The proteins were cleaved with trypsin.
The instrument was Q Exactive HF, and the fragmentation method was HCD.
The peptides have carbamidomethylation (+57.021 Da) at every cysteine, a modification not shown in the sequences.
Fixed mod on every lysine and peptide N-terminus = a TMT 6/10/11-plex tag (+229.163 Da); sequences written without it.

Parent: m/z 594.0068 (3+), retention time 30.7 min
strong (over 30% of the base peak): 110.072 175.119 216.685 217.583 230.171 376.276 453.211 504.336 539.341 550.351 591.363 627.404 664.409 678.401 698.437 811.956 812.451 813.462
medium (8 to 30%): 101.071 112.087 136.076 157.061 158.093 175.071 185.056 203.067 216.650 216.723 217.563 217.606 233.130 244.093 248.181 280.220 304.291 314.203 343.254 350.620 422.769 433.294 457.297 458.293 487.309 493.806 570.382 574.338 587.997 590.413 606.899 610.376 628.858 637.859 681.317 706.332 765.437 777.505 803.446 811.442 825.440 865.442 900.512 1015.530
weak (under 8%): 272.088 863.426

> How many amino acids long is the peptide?
A total of 11 residues.

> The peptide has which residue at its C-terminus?
Residue: arginine (R).

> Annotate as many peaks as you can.
- y1 +R, 175.12
- y3 +YD, 453.21
- y5 +LD, 681.32
- y7 +AI, 865.44
- b3++ +KQE, 422.77
- b4++ +A, 458.29
- b5++ +A, 493.81
- b6++ +I, 550.35
- b7++ +L, 606.90
- b8++ +D, 664.41
- b10++ +YD, 803.45
- y1-NH3, 158.09
- precursor-H2O+++, 588.00
- imm Q, 101.07
- imm R-NH3, 112.09
- imm Y, 136.08
- whole tag, 230.17

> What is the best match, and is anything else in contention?
1. KQEAAILDYDR [confident]

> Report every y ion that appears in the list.
y1, y3, y5 and y7.

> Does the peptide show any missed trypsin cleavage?
1, on the C-terminal side of K1.

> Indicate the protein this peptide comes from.
Laminin subunit gamma-1 (Lamc1, F1MAA7), residues 1565 to 1575 (shared; other genes: 1).